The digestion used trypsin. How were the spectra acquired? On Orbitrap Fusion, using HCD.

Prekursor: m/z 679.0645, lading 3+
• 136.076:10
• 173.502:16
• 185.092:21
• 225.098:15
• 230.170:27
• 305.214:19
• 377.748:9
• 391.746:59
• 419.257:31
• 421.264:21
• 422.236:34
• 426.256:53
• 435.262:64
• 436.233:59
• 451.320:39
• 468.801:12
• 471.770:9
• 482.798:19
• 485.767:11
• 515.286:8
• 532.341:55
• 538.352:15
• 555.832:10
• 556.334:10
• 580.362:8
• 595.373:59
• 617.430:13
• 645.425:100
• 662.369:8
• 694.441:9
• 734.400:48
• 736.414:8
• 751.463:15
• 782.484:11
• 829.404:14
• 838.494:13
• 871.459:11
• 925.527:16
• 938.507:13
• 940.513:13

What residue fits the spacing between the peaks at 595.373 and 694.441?
The spacing comes out at 99.068. That corresponds to valine (V), residue mass 99.068.

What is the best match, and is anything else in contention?
[+304.2071]-NLLHSLQSSGVGSK[+304.2071] 0.99

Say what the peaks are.
451.32 y1 +K[+304.2071], 538.35 y2 +S, 595.37 y3 +G, 694.44 y4 +V, 751.46 y5 +G, 838.49 y6 +S, 925.53 y7 +S, 419.26 b1 +[+304.2071]-N, 532.34 b2 +L, 645.43 b3 +L, 782.48 b4 +H, 391.75 b4++, 435.26 b5++ +S, 555.83 b7++ +LQ, 426.26 b5-H2O++, 482.80 b6-H2O++, 662.37 b10-H2O++, 617.43 a3, 225.10 int. HS, 305.21 whole tag, 556.33 b7++ M+1

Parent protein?
Stalled ribosome sensor GCN1 (Gcn1, F1LRI5), residues 88 to 101.